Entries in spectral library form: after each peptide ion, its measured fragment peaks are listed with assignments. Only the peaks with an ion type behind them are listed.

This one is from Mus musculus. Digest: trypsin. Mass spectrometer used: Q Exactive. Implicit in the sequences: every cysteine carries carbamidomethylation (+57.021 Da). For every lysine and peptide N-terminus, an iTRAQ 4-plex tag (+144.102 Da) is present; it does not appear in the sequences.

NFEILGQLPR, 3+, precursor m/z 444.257
101.071	3	immonium Q
102.055	3	immonium E
120.081	4	immonium F
136.589	2	y2++
145.108	9	intact tag
158.092	5	y1-NH3+
171.113	1	LG internal
175.119	18	y1+
186.087	16	GQ internal
231.157	3	a1+
255.145	36	y2-NH3+
259.152	23	b1+
272.171	26	y2+
299.171	8	LGQ internal
368.229	6	y3-NH3+
378.226	7	a2+
385.255	16	y3+
406.220	22	b2+
495.303	2	y4-H2O+
496.287	6	y4-NH3+
507.268	18	a3+
513.314	11	y4+
535.263	100	b3+
553.309	7	y5-NH3+
570.336	78	y5+
620.352	6	a4+
648.347	21	b4+
683.420	20	y6+
Reliability: very high

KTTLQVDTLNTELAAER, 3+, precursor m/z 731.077
145.109	71	intact tag
175.119	65	y1+
310.205	12	b3++
366.747	15	b4++
430.776	100	b5++
446.236	22	y4+
480.311	14	b6++
529.308	19	b7-NH3++
537.824	63	b7++
559.324	27	y5+
579.343	21	b8-H2O++
688.363	22	y6+
789.409	18	y7+
860.545	33	b5+
886.428	20	y8-NH3+
903.455	57	y8+
1016.541	16	y9+
1074.641	13	b7+
1117.586	12	y10+
1232.610	21	y11+
Reliability: very high

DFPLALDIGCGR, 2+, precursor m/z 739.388
120.081	79	immonium F
145.108	98	intact tag
158.092	23	y1-NH3+
175.119	100	y1+
260.136	65	b1+
379.209	20	a2+
407.205	15	b2+
562.276	75	y5+
677.302	20	y6+
861.423	19	y8+
1071.560	62	y10+
1218.631	24	y11+
Reliability: high

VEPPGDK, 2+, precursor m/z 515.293
145.108	42	intact tag
195.113	1	PP internal
199.108	3	EP-CO internal
209.092	2	EP-H2O internal
216.182	16	a1+
227.102	1	EP internal
244.178	22	b1+
252.134	1	PPG internal
270.108	6	PGD internal
280.662	13	y4++
291.215	79	y1+
329.188	14	y5++
345.226	10	a2+
367.161	23	PPGD internal
373.220	18	b2+
388.232	2	y2-H2O+
389.214	1	y2-NH3+
406.242	7	y2+
463.264	17	y3+
470.274	5	b3+
506.289	2	prec-H2O++
542.306	3	y4-H2O+
560.316	86	y4+
639.361	7	y5-H2O+
657.369	100	y5+
739.376	3	b6+
768.402	21	y6-H2O+
786.412	5	y6+
Reliability: very high